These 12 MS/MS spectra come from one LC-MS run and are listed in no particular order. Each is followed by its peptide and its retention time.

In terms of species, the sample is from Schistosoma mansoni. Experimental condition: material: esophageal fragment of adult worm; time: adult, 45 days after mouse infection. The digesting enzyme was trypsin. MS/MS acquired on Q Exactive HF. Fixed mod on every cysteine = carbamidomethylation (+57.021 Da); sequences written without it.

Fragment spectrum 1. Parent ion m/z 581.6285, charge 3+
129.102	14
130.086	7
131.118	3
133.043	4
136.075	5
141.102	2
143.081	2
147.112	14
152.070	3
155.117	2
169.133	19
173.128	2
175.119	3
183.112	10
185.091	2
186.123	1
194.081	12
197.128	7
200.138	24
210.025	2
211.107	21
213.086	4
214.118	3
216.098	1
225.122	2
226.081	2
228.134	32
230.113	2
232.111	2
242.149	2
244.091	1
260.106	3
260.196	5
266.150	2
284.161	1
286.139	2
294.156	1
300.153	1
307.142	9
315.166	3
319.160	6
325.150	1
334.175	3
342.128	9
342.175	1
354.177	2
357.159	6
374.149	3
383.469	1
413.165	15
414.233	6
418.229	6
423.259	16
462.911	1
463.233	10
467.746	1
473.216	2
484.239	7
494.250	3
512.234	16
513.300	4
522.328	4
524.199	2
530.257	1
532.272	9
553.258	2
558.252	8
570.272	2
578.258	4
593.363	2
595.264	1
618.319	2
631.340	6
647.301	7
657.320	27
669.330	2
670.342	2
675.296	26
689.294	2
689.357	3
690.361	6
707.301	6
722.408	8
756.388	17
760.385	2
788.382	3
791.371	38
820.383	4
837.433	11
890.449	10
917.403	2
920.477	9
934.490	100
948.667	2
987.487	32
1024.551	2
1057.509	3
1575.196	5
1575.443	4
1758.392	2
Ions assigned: y1 147.112, y3 319.160, y4 418.229, y5 532.272, y6 631.340, y7 791.371, y9 987.487, y9²⁺ 494.250, b2 244.091, b5 558.252, b6 657.320, b7 756.388, y1-H2O 129.102, y1-NH3 130.086, b2-H2O 226.081, b3-H2O 354.177, b9-H2O 934.490, a2 216.098, a5 530.257, GEV internal 286.139, EKG internal 315.166, PVC internal 357.159, CVN internal 374.149, KGEV internal 414.233, VCVN internal 473.216, PVCVN internal 570.272, imm. C(cam) 133.043
Leading candidate: NEKGEVVPVCVNVGDK
Confidence: 0.99
Looks chimeric with: VQPDEAVYIK, 2+, precursor 581.31. Ions: b2 228.134, y2 260.196, y3 423.259, y4 522.328, y5 593.363, y6 722.408, y7 837.433
Eluted at 38.6 min

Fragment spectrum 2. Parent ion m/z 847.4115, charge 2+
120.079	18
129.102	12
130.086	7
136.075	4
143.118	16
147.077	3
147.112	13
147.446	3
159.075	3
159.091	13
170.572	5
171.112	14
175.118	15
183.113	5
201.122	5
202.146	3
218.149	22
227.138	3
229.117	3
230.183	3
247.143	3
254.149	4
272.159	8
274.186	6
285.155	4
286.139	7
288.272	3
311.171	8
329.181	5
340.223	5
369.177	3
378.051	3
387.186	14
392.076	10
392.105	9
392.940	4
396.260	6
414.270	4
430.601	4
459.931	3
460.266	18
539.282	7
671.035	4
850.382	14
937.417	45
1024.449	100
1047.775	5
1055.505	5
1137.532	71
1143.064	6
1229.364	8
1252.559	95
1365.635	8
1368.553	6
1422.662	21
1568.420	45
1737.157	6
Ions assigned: y1 175.118, y2 274.186, y3 460.266, y6 850.382, y7 937.417, y8 1024.449, y9 1137.532, y10 1252.559, y11 1365.635, y12 1422.662, b2 171.112, b3 272.159, b4 329.181, b3-H2O 254.149, b4-H2O 311.171, b6-H2O 539.282, a2 143.118, TG internal 159.075, LS-H2O internal 183.113, LS internal 201.122, LD internal 229.117, GLD internal 286.139, TGLD internal 387.186, imm. W 159.091
Leading candidate: GLTGLDLSSCTEWVR
Confidence: 0.99
Eluted at 65.3 min

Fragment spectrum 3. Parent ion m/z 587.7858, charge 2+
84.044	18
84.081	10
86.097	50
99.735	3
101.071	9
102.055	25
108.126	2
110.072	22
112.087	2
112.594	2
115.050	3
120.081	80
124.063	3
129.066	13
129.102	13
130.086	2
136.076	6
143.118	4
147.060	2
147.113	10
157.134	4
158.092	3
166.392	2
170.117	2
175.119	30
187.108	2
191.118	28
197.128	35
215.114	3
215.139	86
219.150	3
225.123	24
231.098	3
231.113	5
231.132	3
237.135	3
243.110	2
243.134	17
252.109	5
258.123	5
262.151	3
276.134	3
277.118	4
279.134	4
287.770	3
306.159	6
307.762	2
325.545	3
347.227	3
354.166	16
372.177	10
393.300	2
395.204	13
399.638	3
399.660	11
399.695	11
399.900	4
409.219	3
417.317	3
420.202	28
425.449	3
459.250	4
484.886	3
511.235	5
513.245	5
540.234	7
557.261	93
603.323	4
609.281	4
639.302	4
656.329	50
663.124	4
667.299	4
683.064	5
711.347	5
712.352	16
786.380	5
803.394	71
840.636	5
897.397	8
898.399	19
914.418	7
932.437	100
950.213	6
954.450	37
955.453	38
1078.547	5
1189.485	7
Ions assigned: y1 175.119, y2 306.159, y3 420.202, y4 557.261, y4²⁺ 279.134, y5 656.329, y6 803.394, y7 932.437, b2 243.134, b3 372.177, y1-NH3 158.092, y4-NH3 540.234, y5-NH3 639.302, b2-H2O 225.123, b3-H2O 354.166, a1 102.055, a2 215.139, VH internal 237.135, HN internal 252.109, EF internal 277.118, EFVH internal 513.245, imm. E-H2O 84.044, imm. L/I 86.097, imm. H 110.072, imm. R-NH3 112.087, imm. F 120.081
Leading candidate: EIEFVHNMR
Confidence: 0.99
Eluted at 38.6 min

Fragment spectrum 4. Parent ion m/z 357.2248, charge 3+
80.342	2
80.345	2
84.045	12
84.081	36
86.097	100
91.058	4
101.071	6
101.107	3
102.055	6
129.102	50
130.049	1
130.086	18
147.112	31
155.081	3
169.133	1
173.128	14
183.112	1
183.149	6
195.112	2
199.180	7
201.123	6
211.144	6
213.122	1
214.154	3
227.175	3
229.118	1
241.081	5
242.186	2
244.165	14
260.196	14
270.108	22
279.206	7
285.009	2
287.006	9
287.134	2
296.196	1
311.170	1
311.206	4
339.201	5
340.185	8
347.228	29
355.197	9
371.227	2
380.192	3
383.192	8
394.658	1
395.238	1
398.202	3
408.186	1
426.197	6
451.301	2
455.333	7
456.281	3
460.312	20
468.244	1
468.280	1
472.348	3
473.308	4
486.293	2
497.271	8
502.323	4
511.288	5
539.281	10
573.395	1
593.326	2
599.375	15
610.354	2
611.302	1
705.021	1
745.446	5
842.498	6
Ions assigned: y1 147.112, y2 260.196, y3 347.228, y4 460.312, y5 573.395, y7 745.446, y8 842.498, b5 497.271, b6 610.354, y1-H2O 129.102, y1-NH3 130.086, y2-H2O 242.186, b2-NH3 211.144, b4-NH3²⁺ 183.112, b6-NH3 593.326, PG internal 155.081, IS-CO internal 173.128, II-CO internal 199.180, IS internal 201.123, II internal 227.175, DI internal 229.118, PGD internal 270.108, PGDI internal 383.192, KPGD internal 398.202, imm. K-NH3 84.081, imm. L/I 86.097, imm. K 101.107
Leading candidate: VKPGDIISIK
Confidence: 0.99
Eluted at 40.9 min

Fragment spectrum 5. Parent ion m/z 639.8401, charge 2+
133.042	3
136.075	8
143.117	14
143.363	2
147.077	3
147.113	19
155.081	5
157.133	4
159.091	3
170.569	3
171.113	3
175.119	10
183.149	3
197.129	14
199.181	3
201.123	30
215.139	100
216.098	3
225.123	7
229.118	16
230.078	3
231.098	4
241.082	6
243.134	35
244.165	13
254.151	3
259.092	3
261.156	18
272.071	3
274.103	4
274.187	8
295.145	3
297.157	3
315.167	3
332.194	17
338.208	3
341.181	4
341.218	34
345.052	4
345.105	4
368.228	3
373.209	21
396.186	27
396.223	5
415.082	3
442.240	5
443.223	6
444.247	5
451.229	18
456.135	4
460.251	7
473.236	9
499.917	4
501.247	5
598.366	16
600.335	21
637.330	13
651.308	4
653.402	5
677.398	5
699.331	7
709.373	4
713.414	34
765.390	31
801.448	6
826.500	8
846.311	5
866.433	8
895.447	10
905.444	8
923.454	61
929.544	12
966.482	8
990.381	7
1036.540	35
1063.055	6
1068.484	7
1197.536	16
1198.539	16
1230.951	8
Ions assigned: y1 175.119, y2 274.187, y5 637.330, y7 765.390, y8 866.433, y9 923.454, y10 1036.540, b2 243.134, y4-NH3 473.236, y9-H2O 905.444, b2-H2O 225.123, b3-H2O 338.208, a2 215.139, GTG internal 216.098
Leading candidate: EILGTGAFSEVR
Confidence: 0.90
Looks chimeric with: GLGPQILGVAPEK, 2+, precursor 639.87. Ions: y1 147.113, b2 171.113, y3 373.209, y4 444.247, y6 600.335, y7 713.414, y8 826.500
Eluted at 53.2 min

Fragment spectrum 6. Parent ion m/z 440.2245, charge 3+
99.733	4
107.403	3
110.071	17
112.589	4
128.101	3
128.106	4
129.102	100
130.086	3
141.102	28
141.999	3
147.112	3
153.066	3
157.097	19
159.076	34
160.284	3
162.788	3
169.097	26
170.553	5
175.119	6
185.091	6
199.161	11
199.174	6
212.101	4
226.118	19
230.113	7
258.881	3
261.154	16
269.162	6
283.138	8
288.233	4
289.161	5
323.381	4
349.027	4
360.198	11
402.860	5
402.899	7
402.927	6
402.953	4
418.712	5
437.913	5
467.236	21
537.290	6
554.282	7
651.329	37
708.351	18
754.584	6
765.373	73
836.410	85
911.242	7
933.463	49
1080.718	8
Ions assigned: y1 175.119, y2 289.161, y3 360.198, y6 651.329, y7 708.351, y8 765.373, y9 836.410, y9²⁺ 418.712, y10 933.463, y10²⁺ 467.236, b2 157.097, b3-H2O 226.118, a2 129.102, AP-CO internal 141.102, SA internal 159.076, AP internal 169.097, GGP internal 212.101, SAA internal 230.113, PAGG internal 283.138, imm. H 110.071
Leading candidate: GVSAAPAGGPGHANR
Confidence: 0.99
Eluted at 19.4 min

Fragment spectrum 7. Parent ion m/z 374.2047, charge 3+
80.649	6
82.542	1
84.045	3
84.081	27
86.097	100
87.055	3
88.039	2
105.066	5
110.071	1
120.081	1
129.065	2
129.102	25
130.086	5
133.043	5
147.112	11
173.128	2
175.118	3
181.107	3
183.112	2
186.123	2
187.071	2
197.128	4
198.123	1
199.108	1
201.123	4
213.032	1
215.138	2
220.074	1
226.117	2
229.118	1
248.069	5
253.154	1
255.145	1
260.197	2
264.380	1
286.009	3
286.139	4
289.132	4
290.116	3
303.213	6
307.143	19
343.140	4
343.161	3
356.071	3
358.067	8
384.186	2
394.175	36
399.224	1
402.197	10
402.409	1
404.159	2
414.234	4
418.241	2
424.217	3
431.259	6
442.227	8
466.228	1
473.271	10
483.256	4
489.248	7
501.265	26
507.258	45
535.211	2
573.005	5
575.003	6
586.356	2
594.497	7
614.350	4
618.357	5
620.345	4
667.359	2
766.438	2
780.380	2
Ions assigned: y1 147.112, y2 307.143, y3 394.175, y4 507.258, y5 620.345, b4 402.197, b5 501.265, b6 614.350, y1-H2O 129.102, y1-NH3 130.086, y2-H2O 289.132, y2-NH3 290.116, y4-H2O 489.248, b2-H2O 198.123, b2-NH3 199.108, b3-H2O 255.145, b4-H2O 384.186, b5-H2O 483.256, b8-NH3²⁺ 399.224, a5 473.271, a6 586.356, LS-CO internal 173.128, LS-H2O internal 183.112, KG internal 186.123, GE internal 187.071, LS internal 201.123, SC-CO internal 220.074, EV internal 229.118, SC internal 248.069, GEV internal 286.139, KGEV internal 414.234, imm. E-H2O 84.045, imm. K-NH3 84.081, imm. L/I 86.097, imm. C(cam) 133.043
Leading candidate: SKGEVILSCK
Confidence: 0.99
Eluted at 25.8 min

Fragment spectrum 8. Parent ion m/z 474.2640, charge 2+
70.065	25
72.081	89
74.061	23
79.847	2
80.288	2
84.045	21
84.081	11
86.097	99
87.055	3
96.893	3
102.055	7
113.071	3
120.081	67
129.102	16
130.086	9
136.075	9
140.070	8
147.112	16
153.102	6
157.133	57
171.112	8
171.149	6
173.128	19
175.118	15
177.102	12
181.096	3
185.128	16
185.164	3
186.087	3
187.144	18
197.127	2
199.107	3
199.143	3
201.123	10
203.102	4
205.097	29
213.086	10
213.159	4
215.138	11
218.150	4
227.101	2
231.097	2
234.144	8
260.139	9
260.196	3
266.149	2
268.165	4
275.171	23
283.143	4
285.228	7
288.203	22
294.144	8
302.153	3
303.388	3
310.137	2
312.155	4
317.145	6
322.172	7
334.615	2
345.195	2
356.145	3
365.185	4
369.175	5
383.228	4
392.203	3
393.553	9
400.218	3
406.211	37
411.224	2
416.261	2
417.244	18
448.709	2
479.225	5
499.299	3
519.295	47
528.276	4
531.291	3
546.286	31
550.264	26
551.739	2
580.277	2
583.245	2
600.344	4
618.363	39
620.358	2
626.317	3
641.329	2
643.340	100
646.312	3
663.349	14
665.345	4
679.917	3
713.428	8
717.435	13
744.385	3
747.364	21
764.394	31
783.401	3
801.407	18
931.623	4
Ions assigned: y1 147.112, y2 218.150, y3 275.171, y4 406.211, y5 519.295, y6 618.363, y7 717.435, b2 231.097, y1-H2O 129.102, y1-NH3 130.086, y2-NH3 201.123, b2-H2O 213.086, b3-H2O 312.155, b4-H2O 411.224, b8-H2O 783.401, a1 102.055, a2 203.102, IMG internal 302.153, imm. V 72.081, imm. T 74.061, imm. E-H2O 84.045, imm. K-NH3 84.081, imm. L/I 86.097
Leading candidate: ETVVIMGAK
Confidence: 0.99
Looks chimeric with: FGTPEELR, 2+, precursor 474.74. Ions: y1 175.118, b2 205.097, y2 288.203, y3 417.244, y4 546.286, y5 643.340, y6 744.385, y7 801.407
Eluted at 36.7 min

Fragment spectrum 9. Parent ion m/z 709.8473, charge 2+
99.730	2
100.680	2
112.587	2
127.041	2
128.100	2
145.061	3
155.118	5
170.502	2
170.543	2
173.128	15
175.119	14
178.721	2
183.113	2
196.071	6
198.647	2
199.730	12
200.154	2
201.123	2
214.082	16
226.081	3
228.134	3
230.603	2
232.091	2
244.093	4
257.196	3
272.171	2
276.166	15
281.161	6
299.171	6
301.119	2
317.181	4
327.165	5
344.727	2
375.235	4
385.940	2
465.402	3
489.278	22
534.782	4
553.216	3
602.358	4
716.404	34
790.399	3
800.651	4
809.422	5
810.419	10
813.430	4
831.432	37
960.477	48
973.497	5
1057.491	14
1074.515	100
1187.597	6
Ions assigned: y1 175.119, y2 276.166, y3 375.235, y4 489.278, y5 602.358, y6 716.404, y7 831.432, y8 960.477, y9 1074.515, y10 1187.597, b2 145.061, b3 232.091, y9-NH3 1057.491, b3-H2O 214.082, b4-H2O 327.165, SI-CO internal 173.128, SI-H2O internal 183.113, SI internal 201.123, NE-H2O internal 226.081, IN internal 228.134, NE internal 244.093
Leading candidate: GSSINEDNINVTR
Confidence: 0.99
Eluted at 34.5 min

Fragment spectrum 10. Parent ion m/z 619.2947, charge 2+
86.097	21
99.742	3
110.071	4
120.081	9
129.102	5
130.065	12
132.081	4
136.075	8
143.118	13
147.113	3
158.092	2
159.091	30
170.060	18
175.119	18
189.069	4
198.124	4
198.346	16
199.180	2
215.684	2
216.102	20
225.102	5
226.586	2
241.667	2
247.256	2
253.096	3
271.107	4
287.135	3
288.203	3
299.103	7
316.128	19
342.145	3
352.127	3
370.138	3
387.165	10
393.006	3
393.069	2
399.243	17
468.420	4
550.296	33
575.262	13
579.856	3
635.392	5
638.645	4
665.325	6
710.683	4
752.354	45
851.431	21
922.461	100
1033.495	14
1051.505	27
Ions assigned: y1 175.119, y4 550.296, y5 665.325, y6 752.354, y7 851.431, y8 922.461, y9 1051.505, b2 316.128, b3 387.165, y1-NH3 158.092, y2-NH3 287.135, y9-H2O 1033.495, imm. F 120.081, imm. W 159.091
Leading candidate: WEAVSDVFER
Confidence: 0.99
Eluted at 57.0 min

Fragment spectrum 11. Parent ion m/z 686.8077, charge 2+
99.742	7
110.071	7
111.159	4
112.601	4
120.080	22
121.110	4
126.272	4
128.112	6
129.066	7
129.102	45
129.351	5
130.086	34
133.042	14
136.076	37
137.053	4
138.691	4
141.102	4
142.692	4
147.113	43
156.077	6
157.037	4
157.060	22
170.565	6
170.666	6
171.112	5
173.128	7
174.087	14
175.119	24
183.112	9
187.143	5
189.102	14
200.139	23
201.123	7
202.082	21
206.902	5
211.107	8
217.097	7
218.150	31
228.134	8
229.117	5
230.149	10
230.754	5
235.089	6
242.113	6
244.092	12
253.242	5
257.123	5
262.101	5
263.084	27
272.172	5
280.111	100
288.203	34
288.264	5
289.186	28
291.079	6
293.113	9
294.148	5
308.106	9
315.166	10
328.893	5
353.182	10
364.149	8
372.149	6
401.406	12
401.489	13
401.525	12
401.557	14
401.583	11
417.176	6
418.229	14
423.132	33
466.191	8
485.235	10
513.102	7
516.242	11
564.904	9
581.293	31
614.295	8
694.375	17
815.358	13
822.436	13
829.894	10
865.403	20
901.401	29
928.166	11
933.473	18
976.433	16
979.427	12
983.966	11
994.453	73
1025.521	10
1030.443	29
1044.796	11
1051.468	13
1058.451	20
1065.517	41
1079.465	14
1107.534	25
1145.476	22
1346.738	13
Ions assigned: y1 147.113, y2 218.150, y3 289.186, y4 418.229, y5 581.293, y6 694.375, y7 822.436, y9 1065.517, b2 308.106, b3 423.132, y1-H2O 129.102, y1-NH3 130.086, y2-H2O 200.139, y2-NH3 201.123, y8-NH3 933.473, a1 133.042, a2 280.111, YEA internal 364.149, DQQ internal 372.149, DQQL internal 485.235, imm. F 120.080, imm. Y 136.076
Leading candidate: CFDQQLYEAAK
Confidence: 0.90
Looks chimeric with: NLDEGTEYEFR, 2+, precursor 686.80. Ions: y1 175.119, b2 228.134, y4 614.295, y7 901.401, y8 1030.443, y9 1145.476
Eluted at 44.8 min

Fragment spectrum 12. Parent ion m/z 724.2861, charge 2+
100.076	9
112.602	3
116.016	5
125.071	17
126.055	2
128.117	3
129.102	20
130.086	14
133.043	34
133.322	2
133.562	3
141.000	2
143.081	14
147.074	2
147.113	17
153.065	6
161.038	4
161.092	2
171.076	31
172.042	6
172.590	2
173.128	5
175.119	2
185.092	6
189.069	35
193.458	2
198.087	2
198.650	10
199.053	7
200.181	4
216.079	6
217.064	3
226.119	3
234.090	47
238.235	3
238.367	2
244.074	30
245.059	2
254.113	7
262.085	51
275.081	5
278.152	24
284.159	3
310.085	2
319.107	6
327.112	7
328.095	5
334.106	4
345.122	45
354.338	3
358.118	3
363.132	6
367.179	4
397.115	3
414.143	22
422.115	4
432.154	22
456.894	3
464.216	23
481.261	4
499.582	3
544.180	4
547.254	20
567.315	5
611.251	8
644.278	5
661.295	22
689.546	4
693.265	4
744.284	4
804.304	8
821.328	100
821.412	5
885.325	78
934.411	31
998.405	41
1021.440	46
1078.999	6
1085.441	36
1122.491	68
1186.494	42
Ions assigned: y1 147.113, y2 278.152, y4 464.216, y5 611.251, y7 885.325, y8 998.405, y9 1085.441, y10 1186.494, y11²⁺ 644.278, b2 262.085, b3 363.132, y1-H2O 129.102, y1-NH3 130.086, y5-CH4SO 547.254, y6-CH4SO 661.295, y7-CH4SO 821.328, y8-CH4SO 934.411, y9-CH4SO 1021.440, y10-CH4SO 1122.491, b2-H2O 244.074, b3-H2O 345.122, b4-H2O 432.154, a1 133.043, a2 234.090, CN internal 275.081, NM(ox)G internal 319.107, M(ox)GE internal 334.106, CNM(ox) internal 422.115
Leading candidate: CTTSICNM(ox)GEMK
Confidence: 0.99
Eluted at 27.0 min